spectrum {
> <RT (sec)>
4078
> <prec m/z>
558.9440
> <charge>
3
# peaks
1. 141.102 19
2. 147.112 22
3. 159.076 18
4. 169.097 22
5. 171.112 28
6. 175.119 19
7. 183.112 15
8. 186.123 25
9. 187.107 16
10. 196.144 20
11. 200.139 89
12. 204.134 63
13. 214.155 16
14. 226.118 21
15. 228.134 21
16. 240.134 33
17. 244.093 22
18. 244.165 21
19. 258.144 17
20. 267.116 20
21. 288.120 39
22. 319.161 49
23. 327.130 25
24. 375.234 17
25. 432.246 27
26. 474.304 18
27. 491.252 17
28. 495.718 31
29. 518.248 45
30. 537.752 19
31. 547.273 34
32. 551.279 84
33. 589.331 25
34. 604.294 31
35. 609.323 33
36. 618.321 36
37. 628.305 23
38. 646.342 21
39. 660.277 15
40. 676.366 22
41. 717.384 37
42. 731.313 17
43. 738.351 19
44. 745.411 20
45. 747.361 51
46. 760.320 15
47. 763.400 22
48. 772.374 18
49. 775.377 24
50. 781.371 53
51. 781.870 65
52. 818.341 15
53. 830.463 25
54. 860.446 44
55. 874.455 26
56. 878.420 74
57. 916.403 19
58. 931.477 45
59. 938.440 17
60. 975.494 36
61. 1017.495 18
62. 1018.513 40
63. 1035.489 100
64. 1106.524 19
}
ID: LGGDDGK(cam)TEVVDIDGK
Conf.: leaning, 70%
Lower-ranked matches: anything else (doubtful, 30%)
Assignments: y1 147.112; b2 171.112; y2-18 186.123; y2-17 187.107; a3 200.139; y2 204.134; b3 228.134; y3 319.161; y4 432.246; y5 547.273; y11^2+ 609.323; y6 646.342; y7 745.411; y15-18^2+ 772.374; y15^2+ 781.371; y15^2+ M+1 781.870; y8 874.455; y9 975.494

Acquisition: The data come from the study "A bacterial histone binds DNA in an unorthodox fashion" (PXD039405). Experimental condition: organism: Bdellovibrio bacteriovorus; material: cells; extract: whole cell extract; method: Q Exactive, HCD, 120 min gradient. Proteins were proteolysed with trypsin. Dissociation method: HCD.